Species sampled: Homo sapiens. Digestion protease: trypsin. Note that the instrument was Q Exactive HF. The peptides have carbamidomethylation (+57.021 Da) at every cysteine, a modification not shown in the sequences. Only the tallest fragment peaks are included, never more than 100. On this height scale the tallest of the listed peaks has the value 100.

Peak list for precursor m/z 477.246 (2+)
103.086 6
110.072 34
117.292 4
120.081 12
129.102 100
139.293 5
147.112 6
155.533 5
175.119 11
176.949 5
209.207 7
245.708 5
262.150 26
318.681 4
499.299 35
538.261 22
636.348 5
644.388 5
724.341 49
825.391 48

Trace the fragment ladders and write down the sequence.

The precursor at m/z 477.246 with charge 2+ has a neutral mass of 952.477 Da.

y ladder as read from the C-terminus, with water plus a proton (19.018) as the base:
y1 175.119: +156.101 = R
y2 262.150: +87.031 = S
y4 538.261: +276.111 = possibly E + F
y5 724.341: +186.080 = W
y6 825.391: +101.050 = T
MH+ - last y ion: 128.09 = K

Partial sequence: KTW<276.111>SR.

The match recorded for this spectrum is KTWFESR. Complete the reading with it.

276.111 = FE (calculated 276.111)
Whole peptide: calculated 952.477 Da, measured 952.477.

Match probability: 99%
Marked peaks: 120.081 F immonium, 175.119 y1+, 262.150 y2+, 538.261 y4+, 724.341 y5+, 825.391 y6+